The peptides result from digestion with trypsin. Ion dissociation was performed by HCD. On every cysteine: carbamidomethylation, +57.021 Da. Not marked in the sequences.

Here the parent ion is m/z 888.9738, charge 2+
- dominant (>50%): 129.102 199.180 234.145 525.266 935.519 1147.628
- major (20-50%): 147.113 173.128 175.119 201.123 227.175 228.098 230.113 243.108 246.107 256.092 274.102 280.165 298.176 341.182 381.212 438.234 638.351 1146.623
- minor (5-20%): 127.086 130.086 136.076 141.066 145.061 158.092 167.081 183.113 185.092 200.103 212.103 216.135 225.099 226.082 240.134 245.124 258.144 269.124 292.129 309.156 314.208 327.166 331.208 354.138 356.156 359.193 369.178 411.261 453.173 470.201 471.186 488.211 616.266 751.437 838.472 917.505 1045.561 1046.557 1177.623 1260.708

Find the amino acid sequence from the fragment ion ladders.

Precursor m/z = 888.9738, charge = 2+, neutral mass = 1775.933 Da.

y series, C-terminal residue first, counted from water plus a proton (19.018):
y1 147.113: +128.095 = K
y2 234.145: +87.032 = S
y3 381.212: +147.067 = F
y4 438.234: +57.022 = G
y5 525.266: +87.032 = S
y6 638.351: +113.085 = L/I
y7 751.437: +113.086 = L/I
y8 838.472: +87.035 = S
y9 935.519: +97.047 = P
y11 1177.623: +242.104 = a gap consistent with N + Q
Gap from the last y ion to MH+: 599.32 = a stretch that the mass alone does not identify

b-ion ladder, read starting at the N-terminus, from a single proton (1.007):
b2 227.175: +226.168 = maybe L/I + L/I
b3 314.208: +87.033 = S

Across the two ladders, b 314.208 to the complement of y 1177.623: 286.12 = a stretch that the mass alone does not identify

Combined: [226.168 Da]S[286.12 Da][242.104 Da]PSLLSGFSK. These steps give only the mass of each gap. L stands for leucine or isoleucine, which have the same mass.

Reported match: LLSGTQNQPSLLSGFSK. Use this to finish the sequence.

226.168 Da is LL, whose residues add up to 226.168.
286.12 Da is GTQ, whose residues add up to 286.128.
242.104 Da is NQ, whose residues add up to 242.102.
Whole peptide: calculated 1775.942 Da, measured 1775.933.

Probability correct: 90%
Explained peaks: 935.519 (y9), 199.180 (a2), 129.102 (y1-H2O), 525.266 (y5), 234.145 (y2), 438.234 (y4), 227.175 (b2), 638.351 (y6), 228.098 (int(SGT-H2O)), 243.108 (int(QN)), 298.176 (int(PSL)), 201.123 (int(LS)), 147.113 (y1), 381.212 (y3), 230.113 (int(TQ)), 246.107 (int(SGT)), 173.128 (int(LS-CO)), 280.165 (int(PSL-H2O)), 216.135 (y2-H2O), 130.086 (y1-NH3), 185.092 (int(PS)), 1046.557 (y10-NH3), 212.103 (int(TQ-H2O)), 145.061 (int(SG)), 292.129 (int(SGF)), 751.437 (y7), 240.134 (int(LSG-H2O)), 838.472 (y8), 359.193 (int(LSGT)), 167.081 (int(PS-H2O)), 183.113 (int(LS-H2O)), 258.144 (int(LSG)), 411.261 (int(PSLL)), 917.505 (y9-H2O), 1177.623 (y11), 1045.561 (y10-H2O), 314.208 (b3)